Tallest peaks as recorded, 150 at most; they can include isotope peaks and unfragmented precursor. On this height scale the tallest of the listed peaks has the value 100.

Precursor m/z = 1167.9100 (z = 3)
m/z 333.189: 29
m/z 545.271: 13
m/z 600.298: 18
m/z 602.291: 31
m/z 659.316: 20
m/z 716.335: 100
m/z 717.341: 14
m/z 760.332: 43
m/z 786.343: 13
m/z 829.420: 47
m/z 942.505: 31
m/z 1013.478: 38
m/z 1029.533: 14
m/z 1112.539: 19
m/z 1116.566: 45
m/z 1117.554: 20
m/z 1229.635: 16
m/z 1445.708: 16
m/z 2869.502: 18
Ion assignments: y2 +WK = 333.19, y4 +PD = 545.27, y5 +G = 602.29, y6 +G = 659.32, y7 +G = 716.34, y8 +L = 829.42, y9 +I = 942.51, y10 +S = 1029.53, y11 +S = 1116.57, y12 +I = 1229.64, y14 +SE = 1445.71, b6 = 600.30, b7 +C[Carbamidomethyl] = 760.33, b10 +PGV = 1013.48, b11 +V = 1112.54, y7 iso1 = 717.34
Likeliest peptide: TAVEQAC[Carbamidomethyl]PGVVSC[Carbamidomethyl]ADILTLASEISSILGGGPDWK (confidence 90%)
Mass error: -2.4 ppm | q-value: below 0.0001 | Precursor neutral mass: 3500.708 Da

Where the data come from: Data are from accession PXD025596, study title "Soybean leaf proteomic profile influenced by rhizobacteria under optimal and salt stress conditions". Species sampled: Glycine max. Sample details: material: leaf; setting: growth chamber, vermiculite; time: 28 days after planting. The proteins were cleaved with trypsin. Acquisition was done on Q Exactive HF.